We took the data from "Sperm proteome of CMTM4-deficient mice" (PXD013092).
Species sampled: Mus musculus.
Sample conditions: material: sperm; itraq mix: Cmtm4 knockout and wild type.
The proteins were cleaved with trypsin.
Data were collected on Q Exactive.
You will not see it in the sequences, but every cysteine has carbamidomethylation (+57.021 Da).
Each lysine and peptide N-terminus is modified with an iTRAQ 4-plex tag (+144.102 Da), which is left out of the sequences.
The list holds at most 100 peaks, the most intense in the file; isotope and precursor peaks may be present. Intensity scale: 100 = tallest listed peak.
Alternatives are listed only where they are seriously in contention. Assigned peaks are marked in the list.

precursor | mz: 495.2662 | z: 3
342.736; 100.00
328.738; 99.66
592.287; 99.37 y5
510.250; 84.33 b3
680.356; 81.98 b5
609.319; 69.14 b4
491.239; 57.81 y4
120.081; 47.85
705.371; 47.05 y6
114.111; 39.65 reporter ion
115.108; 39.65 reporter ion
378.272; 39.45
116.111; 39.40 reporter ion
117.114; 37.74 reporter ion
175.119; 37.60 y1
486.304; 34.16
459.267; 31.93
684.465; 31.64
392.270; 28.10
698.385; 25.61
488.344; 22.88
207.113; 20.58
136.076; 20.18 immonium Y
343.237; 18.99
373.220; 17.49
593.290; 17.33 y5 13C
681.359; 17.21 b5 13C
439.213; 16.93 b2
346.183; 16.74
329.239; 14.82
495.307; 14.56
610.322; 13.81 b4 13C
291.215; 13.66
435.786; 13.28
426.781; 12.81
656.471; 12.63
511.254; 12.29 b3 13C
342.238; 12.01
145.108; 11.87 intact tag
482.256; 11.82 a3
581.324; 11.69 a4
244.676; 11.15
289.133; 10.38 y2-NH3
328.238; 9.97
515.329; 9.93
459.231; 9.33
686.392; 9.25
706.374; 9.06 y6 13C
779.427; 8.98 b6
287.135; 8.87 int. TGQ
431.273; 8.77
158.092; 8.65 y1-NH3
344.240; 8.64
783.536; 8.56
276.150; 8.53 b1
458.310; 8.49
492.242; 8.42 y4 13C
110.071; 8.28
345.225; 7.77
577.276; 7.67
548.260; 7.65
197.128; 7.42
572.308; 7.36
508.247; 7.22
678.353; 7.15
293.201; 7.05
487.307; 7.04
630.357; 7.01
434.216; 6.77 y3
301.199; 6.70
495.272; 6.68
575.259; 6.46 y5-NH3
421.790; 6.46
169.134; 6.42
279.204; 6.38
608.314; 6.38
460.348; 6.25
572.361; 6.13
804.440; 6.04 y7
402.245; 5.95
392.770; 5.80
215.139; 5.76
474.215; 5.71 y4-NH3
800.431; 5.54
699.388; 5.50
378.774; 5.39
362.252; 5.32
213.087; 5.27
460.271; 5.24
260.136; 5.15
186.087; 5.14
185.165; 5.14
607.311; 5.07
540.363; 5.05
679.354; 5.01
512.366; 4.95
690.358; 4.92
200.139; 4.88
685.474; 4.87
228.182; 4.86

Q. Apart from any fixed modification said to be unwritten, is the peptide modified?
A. None.

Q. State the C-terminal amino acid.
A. That is arginine (R).

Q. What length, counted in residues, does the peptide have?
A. The peptide has 12 residues.

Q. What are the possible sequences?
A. MYAVAVITGQMR, probability 99%